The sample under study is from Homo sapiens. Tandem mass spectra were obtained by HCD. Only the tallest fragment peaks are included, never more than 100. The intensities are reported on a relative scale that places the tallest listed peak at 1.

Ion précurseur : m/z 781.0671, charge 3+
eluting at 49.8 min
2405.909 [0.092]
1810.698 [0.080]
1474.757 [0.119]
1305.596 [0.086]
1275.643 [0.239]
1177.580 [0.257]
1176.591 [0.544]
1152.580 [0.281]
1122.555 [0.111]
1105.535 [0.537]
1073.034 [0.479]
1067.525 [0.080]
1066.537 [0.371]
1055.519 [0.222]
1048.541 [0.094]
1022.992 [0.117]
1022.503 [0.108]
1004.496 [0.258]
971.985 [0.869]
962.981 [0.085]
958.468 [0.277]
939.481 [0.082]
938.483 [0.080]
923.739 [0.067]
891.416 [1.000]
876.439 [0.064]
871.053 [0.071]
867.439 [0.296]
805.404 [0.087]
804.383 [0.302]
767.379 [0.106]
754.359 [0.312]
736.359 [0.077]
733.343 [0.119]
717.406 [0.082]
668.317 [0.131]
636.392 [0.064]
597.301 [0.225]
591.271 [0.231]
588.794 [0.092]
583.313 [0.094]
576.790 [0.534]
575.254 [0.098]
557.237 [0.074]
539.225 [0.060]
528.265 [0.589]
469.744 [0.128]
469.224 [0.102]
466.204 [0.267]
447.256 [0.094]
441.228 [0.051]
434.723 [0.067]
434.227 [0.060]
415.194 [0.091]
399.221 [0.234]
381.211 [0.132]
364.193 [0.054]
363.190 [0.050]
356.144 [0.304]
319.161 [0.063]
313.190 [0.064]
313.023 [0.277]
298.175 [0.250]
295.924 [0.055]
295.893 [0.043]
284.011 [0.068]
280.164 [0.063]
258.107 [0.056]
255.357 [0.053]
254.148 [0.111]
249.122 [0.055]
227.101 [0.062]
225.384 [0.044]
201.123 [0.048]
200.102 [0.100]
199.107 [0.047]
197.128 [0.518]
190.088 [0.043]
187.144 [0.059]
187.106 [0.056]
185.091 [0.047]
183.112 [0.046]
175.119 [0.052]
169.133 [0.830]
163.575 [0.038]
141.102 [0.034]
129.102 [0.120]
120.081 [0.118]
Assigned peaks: y7 (733.343), y8 (804.383), y9 (891.416), y10 (1004.496), y11 (1105.535), y12 (1176.591), y12(2+) (588.794), y13 (1275.643), y15 (1474.757), y19(2+) (971.985), y20(2+) (1022.503), y21(2+) (1073.034), y22(2+) (1122.555), b2 (197.128), b3 (298.175), b4 (399.221), b7 (754.359), b8 (867.439), b9 (938.483), b10 (1066.537), y19-H2O(2+) (962.981), b3-H2O (280.164), b4-H2O (381.211), b7-H2O (736.359), b10-H2O (1048.541), a2 (169.133), int(VT-H2O) (183.112), int(TP) (199.107), int(AQ) (200.102), int(VT) (201.123), int(PE) (227.101), int(IAQ) (313.190), int(PEE) (356.144), b9+i (939.481)
Leading candidate: PVTTPEEIAQVATISAN(deam)GDKEIG (high)
Modified residues: deamidation on N17
Molecular formula: C100H165N25O39
Monoisotopic mass: 2340.1697 Da
Precursor mass error: +4.2 ppm
Intensity explained: 58%
Source protein: 60 kDa heat shock protein, mitochondrial (HSPD1, P10809)
Organism: Homo sapiens
Neutral mass: 2340.179 Da
Order not shown by the fragments: P5-E7, N17-G23